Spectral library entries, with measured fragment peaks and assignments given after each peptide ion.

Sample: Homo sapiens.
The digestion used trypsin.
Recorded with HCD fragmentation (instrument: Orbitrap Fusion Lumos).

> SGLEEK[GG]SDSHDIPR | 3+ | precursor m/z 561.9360
143.118 : 21
145.060 : 15 "b(2)"
175.118 : 27 "y(1)"
178.215 : 100
197.129 : 16
199.180 : 47
214.155 : 28
258.144 : 26 "b(3)"
272.171 : 26 "y(2)"
312.178 : 19
362.689 : 34 "y(6)(2+)"
385.259 : 20 "y(3)"
412.230 : 16
464.221 : 26
495.789 : 21
500.288 : 29 "y(4)"
543.816 : 16
552.318 : 35
552.818 : 42
553.313 : 18
584.789 : 49 "y(9)(2+)"
640.307 : 27 "y(10)-H2O(2+)"
649.311 : 32 "y(10)(2+)"
695.813 : 25
704.823 : 41 "y(11)-H2O(2+)"
705.336 : 27
713.833 : 76 "y(11)(2+)"
714.345 : 31
724.362 : 22 "y(6)"
733.422 : 35
770.367 : 25 "y(12)(2+)"
859.501 : 23
880.491 : 43
895.515 : 56
926.425 : 39 "y(8)"
954.491 : 23
1155.472 : 17
Est. probability: 99%

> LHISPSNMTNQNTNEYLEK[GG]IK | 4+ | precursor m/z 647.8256
178.203 : 21
178.222 : 100
207.111 : 9
243.110 : 11 "internal-NQ"
251.150 : 37 "b(2)"
260.198 : 10 "y(2)"
296.678 : 9
364.233 : 21 "b(3)"
451.269 : 27 "b(4)"
502.335 : 21 "y(3)"
617.336 : 16 "b(6)-H2O"
631.377 : 38 "y(4)"
635.368 : 12
692.917 : 13
731.392 : 13 "b(7)-H2O"
744.465 : 45 "y(5)"
745.456 : 14
749.395 : 53 "b(7)"
800.427 : 53
900.432 : 16
907.525 : 33 "y(6)"
1036.542 : 13
1150.604 : 17 "y(8)"
Est. probability: 99%